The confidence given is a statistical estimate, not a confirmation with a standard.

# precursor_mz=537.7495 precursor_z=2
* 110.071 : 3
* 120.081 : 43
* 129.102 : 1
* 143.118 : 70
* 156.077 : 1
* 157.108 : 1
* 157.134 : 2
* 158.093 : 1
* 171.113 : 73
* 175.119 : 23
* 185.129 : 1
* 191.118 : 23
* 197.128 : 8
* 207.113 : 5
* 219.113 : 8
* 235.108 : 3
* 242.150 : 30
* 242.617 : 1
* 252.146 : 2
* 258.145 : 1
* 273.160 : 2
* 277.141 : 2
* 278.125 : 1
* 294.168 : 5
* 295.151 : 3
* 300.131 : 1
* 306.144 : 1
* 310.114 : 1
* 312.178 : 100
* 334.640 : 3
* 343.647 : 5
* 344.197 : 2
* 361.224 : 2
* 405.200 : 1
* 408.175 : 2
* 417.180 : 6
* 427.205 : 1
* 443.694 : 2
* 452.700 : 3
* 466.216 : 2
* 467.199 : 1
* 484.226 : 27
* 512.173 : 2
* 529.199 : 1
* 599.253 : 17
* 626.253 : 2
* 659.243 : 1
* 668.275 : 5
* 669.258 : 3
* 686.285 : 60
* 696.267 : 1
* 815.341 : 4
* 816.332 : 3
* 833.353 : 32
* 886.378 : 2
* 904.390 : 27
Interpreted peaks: 175.119 is y1, 312.178 is y2, 427.205 is y3, 484.226 is y4, 599.253 is y5, 300.131 is y5++, 686.285 is y6, 343.647 is y6++, 833.353 is y7, 417.180 is y7++, 904.390 is y8, 452.700 is y8++, 171.113 is b2, 242.150 is b3, 157.108 is y1-H2O, 158.093 is y1-NH3, 294.168 is y2-H2O, 295.151 is y2-NH3, 466.216 is y4-H2O, 467.199 is y4-NH3, 668.275 is y6-H2O, 669.258 is y6-NH3, 334.640 is y6-H2O++, 815.341 is y7-H2O, 816.332 is y7-NH3, 408.175 is y7-H2O++, 886.378 is y8-H2O, 443.694 is y8-H2O++, 143.118 is a2, 157.134 is internal-LA-CO, 185.129 is internal-LA, 191.118 is internal-AF-CO, 207.113 is internal-FS-CO, 219.113 is internal-AF, 235.108 is internal-FS, 306.144 is internal-AFS, 310.114 is internal-GDH, 110.071 is immonium H, 120.081 is immonium F
What it could be:
  GLAFSDGDHR (high)
PTMs: none
Formula: C45H67N15O16
Monoisotopic mass: 1073.4890 Da
Bond coverage: 8 of 9
Neutral mass: 1073.484 Da
Stretches of unproven order: G1-L2

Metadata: Enzymatic digestion was performed using trypsin. Acquisition was done on Q Exactive.